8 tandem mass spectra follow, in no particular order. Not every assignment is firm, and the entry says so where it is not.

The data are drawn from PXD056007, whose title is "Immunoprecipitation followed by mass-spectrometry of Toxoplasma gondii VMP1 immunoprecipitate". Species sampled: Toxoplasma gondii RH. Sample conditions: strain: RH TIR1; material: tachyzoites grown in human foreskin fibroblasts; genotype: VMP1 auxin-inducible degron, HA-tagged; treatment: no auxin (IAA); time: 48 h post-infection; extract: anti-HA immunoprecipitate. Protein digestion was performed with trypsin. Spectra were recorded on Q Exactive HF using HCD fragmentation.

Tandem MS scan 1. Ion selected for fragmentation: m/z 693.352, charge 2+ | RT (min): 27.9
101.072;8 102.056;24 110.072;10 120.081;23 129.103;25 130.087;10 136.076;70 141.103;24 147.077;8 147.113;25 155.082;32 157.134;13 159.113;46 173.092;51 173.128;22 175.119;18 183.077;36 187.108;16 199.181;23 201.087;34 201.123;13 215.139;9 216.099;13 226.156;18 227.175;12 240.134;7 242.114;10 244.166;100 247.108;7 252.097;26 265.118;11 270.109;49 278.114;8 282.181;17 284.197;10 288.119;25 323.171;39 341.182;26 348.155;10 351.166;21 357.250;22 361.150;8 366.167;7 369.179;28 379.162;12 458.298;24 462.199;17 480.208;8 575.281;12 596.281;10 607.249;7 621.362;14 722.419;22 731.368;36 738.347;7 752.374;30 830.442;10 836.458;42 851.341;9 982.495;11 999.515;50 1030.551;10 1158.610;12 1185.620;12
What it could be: {"EASVYNTYTLPK": 0.99}
Elemental formula: C63H96N14O21
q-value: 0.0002
Taxon: Toxoplasma gondii
Order not fixed by the main ion series: E1-A2, N6-T7
Marked peaks: a(1)+ = 102.06, y(1)-H2O+ = 129.10, y(1)-NH3+ = 130.09, imm Y = 136.08, y(1)+ = 147.11, int. SV-CO = 159.11, a(2)+ = 173.09, b(2)-H2O+ = 183.08, int. SV = 187.11, b(2)+ = 201.09, int. TL = 215.14, int. NT = 216.10, y(2)-H2O+ = 226.16, y(2)+ = 244.17, int. TY-H2O = 247.11, int. TY = 265.12, b(3)-H2O+ = 270.11, int. YN = 278.11, b(3)+ = 288.12, int. TYT-H2O = 348.16, y(3)+ = 357.25, int. YNT-H2O = 361.15, int. TYT = 366.17, b(4)-H2O+ = 369.18, int. YNT = 379.16, y(4)+ = 458.30, int. NTYT = 480.21, y(5)+ = 621.36, y(7)+ = 836.46, y(8)-NH3+ = 982.50, y(8)+ = 999.52, y(10)+ = 1185.62

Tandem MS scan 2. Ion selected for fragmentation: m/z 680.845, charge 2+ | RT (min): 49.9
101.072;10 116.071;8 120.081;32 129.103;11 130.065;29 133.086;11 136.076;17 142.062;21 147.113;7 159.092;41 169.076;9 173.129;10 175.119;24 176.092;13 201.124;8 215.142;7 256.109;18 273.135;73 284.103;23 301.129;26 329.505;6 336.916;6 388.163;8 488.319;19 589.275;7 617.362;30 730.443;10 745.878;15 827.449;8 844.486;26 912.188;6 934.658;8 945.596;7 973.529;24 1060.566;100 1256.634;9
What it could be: {"NWSENIESLLR": 0.99}
Elemental formula: C59H93N17O20
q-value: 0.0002
Taxon: Toxoplasma gondii
Order not fixed by the main ion series: N1-W2, S8-L10
Marked peaks: imm W = 159.09, int. SL-CO = 173.13, y(1)+ = 175.12, int. SL = 201.12, a(2)+ = 273.14, b(2)-NH3+ = 284.10, b(2)+ = 301.13, b(3)+ = 388.16, y(4)+ = 488.32, y(5)+ = 617.36, y(6)+ = 730.44, y(7)-NH3+ = 827.45, y(7)+ = 844.49, y(8)+ = 973.53, y(9)+ = 1060.57

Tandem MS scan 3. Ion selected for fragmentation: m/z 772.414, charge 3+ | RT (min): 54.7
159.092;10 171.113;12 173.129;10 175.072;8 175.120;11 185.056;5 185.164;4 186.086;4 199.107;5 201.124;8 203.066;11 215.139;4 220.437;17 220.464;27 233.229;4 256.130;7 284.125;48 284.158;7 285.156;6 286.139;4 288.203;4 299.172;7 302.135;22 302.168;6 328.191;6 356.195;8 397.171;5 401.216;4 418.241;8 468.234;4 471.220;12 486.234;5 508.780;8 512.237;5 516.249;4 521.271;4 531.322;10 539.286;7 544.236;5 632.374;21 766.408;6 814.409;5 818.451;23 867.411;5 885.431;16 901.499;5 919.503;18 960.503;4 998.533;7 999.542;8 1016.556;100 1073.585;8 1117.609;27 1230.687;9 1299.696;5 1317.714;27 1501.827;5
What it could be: {"DSVLDGLNAISITPTWTLSGVR": 0.99}
Elemental formula: C102H167N27O34
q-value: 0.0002
Taxon: Toxoplasma gondii
Order not fixed by the main ion series: D1-S2, L4-N8, S19-V21
Marked peaks: imm W = 159.09, int. GL = 171.11, int. IS-CO = 173.13, a(2)+ = 175.07, y(1)+ = 175.12, b(2)-H2O+ = 185.06, int. NA = 186.09, int. TP = 199.11, int. IS = 201.12, b(2)+ = 203.07, int. IT = 215.14, b(3)-H2O+ = 284.13, int. GLN = 285.16, int. LDG = 286.14, int. LNA = 299.17, b(3)+ = 302.14, int. GLNA = 356.20, y(4)-NH3+ = 401.22, y(4)+ = 418.24, int. TPTW = 486.23, y(9)++ = 508.78, b(5)-H2O+ = 512.24, y(5)+ = 531.32, y(6)+ = 632.37, parent-H2O+++ = 766.41, b(8)+ = 814.41, y(7)+ = 818.45, b(9)-H2O+ = 867.41, b(9)+ = 885.43, y(8)-H2O+ = 901.50, y(8)+ = 919.50, b(10)+ = 998.53, y(9)-NH3+ = 999.54, y(9)+ = 1016.56, y(10)+ = 1117.61, y(11)+ = 1230.69, b(13)+ = 1299.70, y(12)+ = 1317.71, y(14)+ = 1501.83

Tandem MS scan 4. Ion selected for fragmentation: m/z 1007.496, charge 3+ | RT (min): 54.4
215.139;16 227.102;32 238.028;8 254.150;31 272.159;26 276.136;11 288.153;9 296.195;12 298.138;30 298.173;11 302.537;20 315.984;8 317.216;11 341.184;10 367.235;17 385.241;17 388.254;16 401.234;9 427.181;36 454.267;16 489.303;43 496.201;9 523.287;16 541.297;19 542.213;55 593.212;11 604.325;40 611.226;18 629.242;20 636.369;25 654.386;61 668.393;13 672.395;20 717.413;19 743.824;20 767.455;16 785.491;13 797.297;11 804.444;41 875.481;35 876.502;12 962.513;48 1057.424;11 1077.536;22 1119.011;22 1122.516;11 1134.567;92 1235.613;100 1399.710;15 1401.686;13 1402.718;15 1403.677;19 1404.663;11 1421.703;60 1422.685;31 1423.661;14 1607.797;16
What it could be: {"AVTLSSLIPEAEDSWWTGDSASLDTAGIK": 0.99}
Elemental formula: C133H206N32O48
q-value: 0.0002
Order not fixed by the main ion series: A1-T3, S5-L7, P9-S14, G27-K29
Marked peaks: int. TL = 215.14, int. PE = 227.10, b(3)-H2O+ = 254.15, b(3)+ = 272.16, int. LSS = 288.15, int. PEA = 298.14, y(3)+ = 317.22, b(4)-H2O+ = 367.24, b(4)+ = 385.24, y(4)+ = 388.25, int. PEAE = 427.18, b(5)-H2O+ = 454.27, y(5)+ = 489.30, b(6)-H2O+ = 541.30, y(6)+ = 604.33, int. PEAEDS = 629.24, b(7)-H2O+ = 654.39, b(7)+ = 672.40, y(7)+ = 717.41, b(8)-H2O+ = 767.46, b(8)+ = 785.49, y(8)+ = 804.44, y(9)+ = 875.48, y(10)+ = 962.51, y(11)+ = 1077.54, y(12)+ = 1134.57, y(13)+ = 1235.61, y(14)-H2O+ = 1403.68, y(14)-NH3+ = 1404.66, y(14)+ = 1421.70, y(15)+ = 1607.80

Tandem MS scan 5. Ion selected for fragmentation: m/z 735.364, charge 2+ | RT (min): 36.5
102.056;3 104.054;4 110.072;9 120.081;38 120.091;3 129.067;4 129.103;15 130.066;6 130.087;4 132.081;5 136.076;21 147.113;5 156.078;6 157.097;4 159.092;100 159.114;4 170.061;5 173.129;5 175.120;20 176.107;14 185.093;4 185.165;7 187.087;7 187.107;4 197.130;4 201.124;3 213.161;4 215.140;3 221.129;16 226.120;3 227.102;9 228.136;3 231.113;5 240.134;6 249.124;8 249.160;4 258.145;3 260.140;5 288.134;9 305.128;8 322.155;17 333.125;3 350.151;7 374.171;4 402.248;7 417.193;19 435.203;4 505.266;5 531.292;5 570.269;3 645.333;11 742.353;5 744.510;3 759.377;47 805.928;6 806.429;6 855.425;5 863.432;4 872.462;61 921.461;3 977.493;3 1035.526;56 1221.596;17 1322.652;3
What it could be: not identified

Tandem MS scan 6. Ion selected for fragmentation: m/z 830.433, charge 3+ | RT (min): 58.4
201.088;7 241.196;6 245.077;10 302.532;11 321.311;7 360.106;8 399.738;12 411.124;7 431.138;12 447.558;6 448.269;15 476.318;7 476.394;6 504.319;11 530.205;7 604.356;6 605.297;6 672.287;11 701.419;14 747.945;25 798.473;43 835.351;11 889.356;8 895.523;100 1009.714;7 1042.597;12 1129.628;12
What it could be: {"ADEDVAAYVAELLSFPPPLVSTGK": 0.90}
Elemental formula: C114H177N25O37
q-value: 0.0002
Order not fixed by the main ion series: A1-D4, V9-L13, L19-K24
Marked peaks: int. AE = 201.09, int. DE = 245.08, int. DED = 360.11, y(8)++ = 399.74, b(4)+ = 431.14, y(9)++ = 448.27, int. PPPLV = 504.32, b(5)+ = 530.21, y(6)+ = 604.36, b(7)+ = 672.29, y(7)+ = 701.42, y(8)+ = 798.47, b(8)+ = 835.35, y(9)+ = 895.52, y(10)+ = 1042.60, y(11)+ = 1129.63

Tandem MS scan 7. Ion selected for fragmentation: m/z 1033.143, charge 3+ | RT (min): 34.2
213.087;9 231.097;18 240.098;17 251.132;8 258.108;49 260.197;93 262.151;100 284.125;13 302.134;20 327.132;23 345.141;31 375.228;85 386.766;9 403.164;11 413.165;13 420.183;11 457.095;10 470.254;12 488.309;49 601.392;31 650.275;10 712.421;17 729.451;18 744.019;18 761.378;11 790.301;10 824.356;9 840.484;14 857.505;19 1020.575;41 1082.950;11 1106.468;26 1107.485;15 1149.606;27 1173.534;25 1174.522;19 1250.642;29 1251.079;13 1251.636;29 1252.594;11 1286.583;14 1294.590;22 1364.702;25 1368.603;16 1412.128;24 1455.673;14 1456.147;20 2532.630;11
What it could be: not identified

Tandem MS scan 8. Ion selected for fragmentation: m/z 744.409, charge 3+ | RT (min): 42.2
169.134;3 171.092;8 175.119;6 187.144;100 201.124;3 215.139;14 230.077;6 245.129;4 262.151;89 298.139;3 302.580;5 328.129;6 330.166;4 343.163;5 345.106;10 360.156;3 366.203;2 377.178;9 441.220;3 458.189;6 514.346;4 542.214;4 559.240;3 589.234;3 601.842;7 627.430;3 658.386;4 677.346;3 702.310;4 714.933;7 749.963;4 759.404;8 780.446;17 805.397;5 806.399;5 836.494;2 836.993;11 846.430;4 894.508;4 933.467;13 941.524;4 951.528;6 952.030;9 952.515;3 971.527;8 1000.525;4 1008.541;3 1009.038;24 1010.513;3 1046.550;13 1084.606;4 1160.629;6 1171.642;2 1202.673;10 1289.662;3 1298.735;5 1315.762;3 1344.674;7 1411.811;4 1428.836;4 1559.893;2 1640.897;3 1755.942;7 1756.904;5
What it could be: none found